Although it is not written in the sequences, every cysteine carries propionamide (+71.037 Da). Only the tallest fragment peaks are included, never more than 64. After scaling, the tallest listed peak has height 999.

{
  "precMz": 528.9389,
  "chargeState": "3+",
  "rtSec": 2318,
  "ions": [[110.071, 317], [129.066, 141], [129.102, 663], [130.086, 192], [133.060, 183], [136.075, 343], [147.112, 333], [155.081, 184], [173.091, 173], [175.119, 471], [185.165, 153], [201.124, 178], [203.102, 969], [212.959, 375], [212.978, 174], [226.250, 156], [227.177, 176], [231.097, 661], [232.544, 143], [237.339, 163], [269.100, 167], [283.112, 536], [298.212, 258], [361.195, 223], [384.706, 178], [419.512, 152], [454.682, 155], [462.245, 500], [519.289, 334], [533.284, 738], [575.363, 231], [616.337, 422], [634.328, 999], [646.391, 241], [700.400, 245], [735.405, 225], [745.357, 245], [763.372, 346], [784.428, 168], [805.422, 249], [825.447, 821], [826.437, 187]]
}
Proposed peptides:
1. KALYGTTSETATWR: very strong
Mods: none
Chemical formula: C70H109N19O23
Cleavages seen: 7 of 13
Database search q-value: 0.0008
From protein: Neprilysin (MME, E1BPL8)
Location: 396-409
Organism: Bos taurus
Neutral mass: 1583.795 Da
Residues the ladder does not order: K1-T7
Explained peaks:
m/z 634.328: y(5)
m/z 533.284: y(4)
m/z 462.245: y(3)
m/z 175.119: y(1)
m/z 616.337: b(6)-H2O
m/z 763.372: y(6)
m/z 136.075: immonium Y
m/z 805.422: b(8)-NH3
m/z 745.357: y(6)-H2O
m/z 735.405: b(7)
m/z 361.195: y(2)

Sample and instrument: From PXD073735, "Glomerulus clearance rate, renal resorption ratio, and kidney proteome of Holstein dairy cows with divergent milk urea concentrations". Biological source: Bos taurus. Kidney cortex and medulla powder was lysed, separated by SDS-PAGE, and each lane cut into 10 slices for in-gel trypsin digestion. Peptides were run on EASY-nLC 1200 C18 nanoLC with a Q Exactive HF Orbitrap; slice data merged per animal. Conditions of this sample: strain: German Holstein; material: kidney cortex and medulla; medium: total mixed ration, 15% crude protein. Digestion was done with trypsin. The instrument used was Q Exactive HF.